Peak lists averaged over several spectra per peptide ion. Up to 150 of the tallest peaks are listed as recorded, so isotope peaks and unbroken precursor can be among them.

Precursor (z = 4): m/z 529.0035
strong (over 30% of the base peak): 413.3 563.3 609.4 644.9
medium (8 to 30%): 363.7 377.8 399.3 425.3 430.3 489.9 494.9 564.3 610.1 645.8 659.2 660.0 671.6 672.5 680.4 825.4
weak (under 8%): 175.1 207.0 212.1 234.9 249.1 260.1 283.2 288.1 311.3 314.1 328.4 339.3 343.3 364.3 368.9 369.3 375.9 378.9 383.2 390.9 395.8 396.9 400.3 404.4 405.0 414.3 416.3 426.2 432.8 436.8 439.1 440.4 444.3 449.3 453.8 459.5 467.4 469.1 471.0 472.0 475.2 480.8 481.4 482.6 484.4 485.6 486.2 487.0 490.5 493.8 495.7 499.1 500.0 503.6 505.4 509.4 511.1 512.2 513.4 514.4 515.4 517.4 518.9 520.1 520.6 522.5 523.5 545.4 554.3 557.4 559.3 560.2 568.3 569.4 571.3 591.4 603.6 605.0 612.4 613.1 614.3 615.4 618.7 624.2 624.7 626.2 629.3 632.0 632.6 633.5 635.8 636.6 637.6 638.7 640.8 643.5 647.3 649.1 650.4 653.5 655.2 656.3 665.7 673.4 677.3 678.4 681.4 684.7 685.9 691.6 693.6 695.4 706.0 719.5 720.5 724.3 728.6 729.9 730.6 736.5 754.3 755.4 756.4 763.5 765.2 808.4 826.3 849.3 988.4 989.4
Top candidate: TWRPNVAYFEGDNEMKR
P(correct): 99%
Modifications: none
Theoretical neutral mass: 2111.9847 Da
Source protein: Aspartate 1-decarboxylase (panD, P0A790)
Position in protein: 100-116
Species: Escherichia coli
Peak annotations: 563.3 y4+, 425.3 y7++ +GDN, 489.9 y8++ +E, 644.9 y10++ +YF, 430.3 y10+++, 680.4 y11++ +A, 729.9 y12++ +V, 609.4 y15+++ +RPN, 288.1 b2+ +TW, 444.3 b3+ +R, 655.2 b5+ +PN, 754.3 b6+ +V, 377.8 b6++, 825.4 b7+ +A, 413.3 b7++, 988.4 b8+ +Y, 494.9 b8++, 568.3 b9++ +F, 659.2 y5-H2O+, 671.6 y16+++ or y11-H2O++, 564.3 y4+ M+1, 656.3 b5+ M+1, 755.4 b6+ M+1, 826.3 b7+ M+1, 989.4 b8+ M+1

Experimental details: The sample under study is from Escherichia coli. Note that fragmentation was by CID. Fragments were measured at unit resolution, so match them within 0.5 m/z.